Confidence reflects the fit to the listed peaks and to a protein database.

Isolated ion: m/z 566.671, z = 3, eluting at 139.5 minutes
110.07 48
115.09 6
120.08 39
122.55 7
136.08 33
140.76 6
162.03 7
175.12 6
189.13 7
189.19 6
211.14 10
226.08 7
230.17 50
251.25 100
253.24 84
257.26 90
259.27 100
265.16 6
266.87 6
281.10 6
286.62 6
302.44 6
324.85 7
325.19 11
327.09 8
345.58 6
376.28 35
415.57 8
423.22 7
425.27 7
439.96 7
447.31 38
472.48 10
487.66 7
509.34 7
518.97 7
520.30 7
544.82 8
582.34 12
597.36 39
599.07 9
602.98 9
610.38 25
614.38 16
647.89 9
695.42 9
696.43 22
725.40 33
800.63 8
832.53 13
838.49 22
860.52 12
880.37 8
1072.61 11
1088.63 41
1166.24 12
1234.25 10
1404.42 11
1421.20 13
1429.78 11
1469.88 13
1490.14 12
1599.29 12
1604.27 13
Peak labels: 376.28 -> y1 +K[TMT6plex], 447.31 -> y2 +A, 610.38 -> y3 +Y, 725.40 -> y4 +D, 838.49 -> y5 +L, 614.38 -> b3 +[TMT6plex]-IRD, 860.52 -> b5 +VF, 1088.63 -> b7 +LD, 544.82 -> b7²⁺, 597.36 -> b3-NH3, 696.43 -> b4-NH3, 832.53 -> a5, 120.08 -> Imm-F, 136.08 -> Imm-Y, 230.17 -> cleaved tag
Proposed sequence: [TMT6plex]-IRDVFLDYAK[TMT6plex]
ID confidence: firm
Modified residues: a TMT 6/10/11-plex tag on the N-terminus and a TMT 6/10/11-plex tag on K10
Intensity explained: 35%
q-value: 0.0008
Source protein: DUF4455 domain-containing protein (MGAL_10B074286, A0A8B6C920)
Residues: 237-246
Taxon: Mytilus galloprovincialis

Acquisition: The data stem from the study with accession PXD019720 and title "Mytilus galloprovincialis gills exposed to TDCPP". The specimen is from Mytilus galloprovincialis. Recorded for this sample: run type: fraction series; material: gills; mixed conditions: control, solvent control (acetone) and TDCPP 10 µg/L at 7 and 28 days; extract: high pH reversed-phase peptide fraction; fraction: fraction 6. Proteins were digested with trypsin. Instrument | LTQ Orbitrap Elite.